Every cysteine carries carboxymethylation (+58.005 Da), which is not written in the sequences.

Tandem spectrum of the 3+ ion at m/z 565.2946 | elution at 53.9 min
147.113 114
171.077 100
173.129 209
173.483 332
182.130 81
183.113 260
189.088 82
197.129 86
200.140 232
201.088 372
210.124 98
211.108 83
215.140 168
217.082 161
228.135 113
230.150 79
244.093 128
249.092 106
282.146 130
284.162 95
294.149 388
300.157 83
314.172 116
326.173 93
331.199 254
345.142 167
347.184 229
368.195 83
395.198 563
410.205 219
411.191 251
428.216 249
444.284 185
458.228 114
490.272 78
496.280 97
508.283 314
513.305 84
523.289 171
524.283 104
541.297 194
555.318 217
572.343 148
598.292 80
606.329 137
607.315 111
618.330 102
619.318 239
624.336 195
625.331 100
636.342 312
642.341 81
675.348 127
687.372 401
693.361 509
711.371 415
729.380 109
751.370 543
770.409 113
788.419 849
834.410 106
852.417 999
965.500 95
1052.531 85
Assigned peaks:
- y1 +K, 147.11
- y2 +M[Oxidation], 294.15
- y3 +T, 395.20
- y4 +L, 508.28
- y5 +Q, 636.34
- y6 +D, 751.37
- y7 +T, 852.42
- y8 +I, 965.50
- y9 +S, 1052.53
- b2 +QV, 228.14
- b4 +AE, 428.22
- b5 +L, 541.30
- b6 +T, 642.34
- b7 +S, 729.38
- y2-CH4SO, 230.15
- y3-CH4SO, 331.20
- y4-CH4SO, 444.28
- y4-H2O, 490.27
- y5-CH4SO, 572.34
- y5-H2O, 618.33
- y5-NH3, 619.32
- y6-CH4SO, 687.37
- y7-CH4SO, 788.42
- y7-H2O, 834.41
- b2-H2O, 210.12
- b2-NH3, 211.11
- b3-NH3, 282.15
- b4-H2O, 410.21
- b4-NH3, 411.19
- b5-H2O, 523.29
- b6-H2O, 624.34
- b7-H2O, 711.37
- a2, 200.14
- a5, 513.31
- internal TS-H2O, 171.08
- internal TS, 189.09
- internal LT-H2O, 197.13
- internal AE, 201.09
- internal LT, 215.14
- internal TD, 217.08
- internal DQ, 244.09
- internal TM[Oxidation], 249.09
- internal VAE, 300.16
- internal AEL, 314.17
- internal TDQ, 345.14
- internal ITDQ, 458.23
Top candidate: QVAELTSITDQLTM[Oxidation]K [confident]
Modifications: oxidation on M14 | Calculated monoisotopic mass: 1692.8604 Da | Precursor mass error: +0.9 ppm | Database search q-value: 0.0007 | Protein: Paramyosin (MEDL_24660, A0A8S3RM96) | Location: 787-801 | Neutral mass: 1692.862 Da

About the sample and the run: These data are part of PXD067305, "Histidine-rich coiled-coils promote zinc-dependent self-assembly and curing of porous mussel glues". The sample originates from Mytilus edulis. Gel bands reduced with DTT, alkylated with iodoacetic acid, trypsin digested; nano-LC on Acclaim PepMap C18, 3 h 2-35% acetonitrile gradient; Orbitrap Fusion, MS1 120,000 resolution, HCD MS2 at top speed. Enzyme used for proteolysis: trypsin. The mass spectrometer used for acquisition was Orbitrap Fusion.